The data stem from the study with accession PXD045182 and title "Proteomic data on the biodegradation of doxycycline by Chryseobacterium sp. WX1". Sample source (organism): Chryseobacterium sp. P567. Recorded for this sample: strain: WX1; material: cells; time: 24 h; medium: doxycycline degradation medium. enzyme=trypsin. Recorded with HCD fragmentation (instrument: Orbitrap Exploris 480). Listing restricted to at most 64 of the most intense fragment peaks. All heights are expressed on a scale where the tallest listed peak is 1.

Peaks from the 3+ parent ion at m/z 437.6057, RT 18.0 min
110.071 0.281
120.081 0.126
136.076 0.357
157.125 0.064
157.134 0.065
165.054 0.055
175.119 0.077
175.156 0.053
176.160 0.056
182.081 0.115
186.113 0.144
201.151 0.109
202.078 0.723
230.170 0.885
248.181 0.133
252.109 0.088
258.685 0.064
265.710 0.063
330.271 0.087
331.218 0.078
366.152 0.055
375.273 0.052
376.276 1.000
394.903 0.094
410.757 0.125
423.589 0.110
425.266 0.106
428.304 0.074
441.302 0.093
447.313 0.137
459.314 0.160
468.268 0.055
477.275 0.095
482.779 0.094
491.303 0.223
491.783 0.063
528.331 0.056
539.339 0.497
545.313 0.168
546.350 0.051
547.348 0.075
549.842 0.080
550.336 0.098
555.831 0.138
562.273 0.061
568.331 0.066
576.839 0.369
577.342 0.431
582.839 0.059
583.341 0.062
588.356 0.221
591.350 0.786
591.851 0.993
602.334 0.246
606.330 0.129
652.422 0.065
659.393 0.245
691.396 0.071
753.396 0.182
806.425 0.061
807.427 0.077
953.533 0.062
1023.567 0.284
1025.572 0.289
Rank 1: K[+229.1629]TEALYK[+229.1629] (strong)
Modifications: a TMT 6/10/11-plex tag on K1 and a TMT 6/10/11-plex tag on K7 | Precursor mass error: -4.5 ppm | Intensity explained: 31% | Bond coverage: 6 of 6 | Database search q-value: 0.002 | Measured neutral mass: 1309.795 Da
Marked peaks: 376.276 (y1), 230.170 (whole tag), 539.339 (y2), 136.076 (immonium Y), 659.393 (b4), 588.356 (b3), 459.314 (b2), 477.275 (y6^2), 441.302 (b2-18), 330.271 (a1), 652.422 (y3), 468.268 (b6^2)